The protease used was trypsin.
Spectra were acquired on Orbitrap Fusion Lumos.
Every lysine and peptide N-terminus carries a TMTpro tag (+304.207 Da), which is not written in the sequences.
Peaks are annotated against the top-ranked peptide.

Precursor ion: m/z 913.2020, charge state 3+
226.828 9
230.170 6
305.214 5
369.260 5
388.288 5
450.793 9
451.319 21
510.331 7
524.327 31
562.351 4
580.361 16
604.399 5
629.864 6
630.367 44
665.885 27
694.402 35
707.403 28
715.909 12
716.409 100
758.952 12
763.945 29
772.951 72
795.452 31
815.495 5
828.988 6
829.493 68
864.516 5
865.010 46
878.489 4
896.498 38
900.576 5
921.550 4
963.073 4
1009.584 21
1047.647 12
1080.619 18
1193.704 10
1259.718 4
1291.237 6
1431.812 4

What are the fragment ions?
451.319 → y1+ +K
580.361 → y2+ +E
694.402 → y3+ +N
795.452 → y4+ +T
896.498 → y5+ +T
1009.584 → y6+ +L
1080.619 → y7+ +A
1193.704 → y8+ +L
369.260 → b1++ +K
900.576 → b2+ +Y
450.793 → b2++
1047.647 → b3+ +F
524.327 → b3++
1259.718 → b5+ +PD
630.367 → b5++
665.885 → b6++ +A
1431.812 → b7+ +T
716.409 → b7++
772.951 → b8++ +I
829.493 → b9++ +L
865.010 → b10++ +A
921.550 → b11++ +L
562.351 → y2-H2O+
878.489 → y5-H2O+
707.403 → b7-H2O++
763.945 → b8-H2O++
963.073 → b12-H2O++
305.214 → cleaved tag

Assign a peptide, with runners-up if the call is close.
KYFPDATILALTTNEK - 99%

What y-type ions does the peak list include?
y1, y2, y3, y4, y5, y6, y7 and y8.